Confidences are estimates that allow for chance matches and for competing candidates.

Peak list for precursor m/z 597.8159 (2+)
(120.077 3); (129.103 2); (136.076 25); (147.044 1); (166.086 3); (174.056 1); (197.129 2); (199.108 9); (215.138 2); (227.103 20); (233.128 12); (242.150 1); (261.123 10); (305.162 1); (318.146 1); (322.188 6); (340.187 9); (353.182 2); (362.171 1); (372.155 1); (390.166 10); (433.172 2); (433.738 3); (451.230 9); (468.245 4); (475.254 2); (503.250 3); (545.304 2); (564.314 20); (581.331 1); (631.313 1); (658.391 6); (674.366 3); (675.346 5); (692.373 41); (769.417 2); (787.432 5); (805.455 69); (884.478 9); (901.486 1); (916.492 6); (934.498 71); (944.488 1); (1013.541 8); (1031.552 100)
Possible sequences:
1. YPELQIERF - high, 99%
Modifications: none
Theoretical neutral mass: 1193.6081 Da
Backbone bonds with an ion: 8 of 8
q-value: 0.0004
From protein: Amyloid beta A4 precursor protein-binding family B member 1-interacting protein (APBB1IP, Q7Z5R6)
Location: 225-233
Species: Homo sapiens
Neutral mass: 1193.617 Da
Peak assignments:
136.076,imm(Y)
166.086,y1
199.108,internal-PE-CO
227.103,internal-PE
233.128,a2
242.150,internal-LQ
261.123,b2
305.162,y2-NH3
322.188,y2
340.187,internal-PEL
362.171,a3
372.155,b3-H2O
390.166,b3
451.230,y3
468.245,internal-PELQ
475.254,a4
503.250,b4
564.314,y4
581.331,internal-PELQI
631.313,b5
674.366,y5-H2O
675.346,y5-NH3
692.373,y5
805.455,y6
916.492,y7-H2O
934.498,y7
1013.541,y8-H2O
1031.552,y8

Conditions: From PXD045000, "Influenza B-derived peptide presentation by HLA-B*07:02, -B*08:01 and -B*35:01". Source organism: Homo sapiens. The study identifies influenza B virus peptides presented by HLA-B*07:02, -B*08:01 and -B*35:01, using C1R B-lymphoblastoid cells transfected with each allele, infected with influenza B or left uninfected, and profiling HLA class I immunopeptidomes. This deposit holds the uninfected C1R.B*07:02 and C1R.B*35:01 samples, each split into 9 peptide fraction pools. The sample: strain: C1R.B*35:01; material: B-lymphoblastoid cells; genotype: transfected with HLA-B*35:01; treatment: uninfected; extract: HLA class I peptides immunopurified with W6/32 antibody; fraction: pool 6. No enzymatic digestion preceded the measurement of these peptides. Data were collected on Q Exactive.